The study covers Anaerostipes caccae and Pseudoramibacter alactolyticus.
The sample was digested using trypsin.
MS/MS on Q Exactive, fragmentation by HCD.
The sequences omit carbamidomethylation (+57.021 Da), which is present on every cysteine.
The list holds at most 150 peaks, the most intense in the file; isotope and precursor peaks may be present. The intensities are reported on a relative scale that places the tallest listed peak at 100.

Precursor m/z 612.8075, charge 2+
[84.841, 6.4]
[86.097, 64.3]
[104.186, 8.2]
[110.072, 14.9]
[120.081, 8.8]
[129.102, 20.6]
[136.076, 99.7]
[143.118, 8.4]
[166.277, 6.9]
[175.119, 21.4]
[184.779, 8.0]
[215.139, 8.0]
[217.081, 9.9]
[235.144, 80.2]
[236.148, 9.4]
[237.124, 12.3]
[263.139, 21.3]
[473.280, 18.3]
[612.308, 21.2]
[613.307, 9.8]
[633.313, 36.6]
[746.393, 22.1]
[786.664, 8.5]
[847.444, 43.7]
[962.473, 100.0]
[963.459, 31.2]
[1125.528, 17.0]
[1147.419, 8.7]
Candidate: VYDTLCGIQR
How sure: confident
Other candidates: nothing close
Calculated monoisotopic mass: 1223.5969 Da; Precursor error: +2.9 ppm; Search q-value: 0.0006; Protein match: branched-chain-amino-acid transaminase (ilvE, E6MI86); Position in protein: 331-340; Species: Pseudoramibacter alactolyticus; Neutral mass: 1223.600 Da
Fragment matches: imm(L/I) 86.097; imm(Y) 136.076; y1 175.119; internal-TL 215.139; internal-DT 217.081; a2 235.144; a2 M+1 236.148; b2 263.139; y4 473.280; y5 633.313; y6 746.393; y7 847.444; y8 962.473; y9 1125.528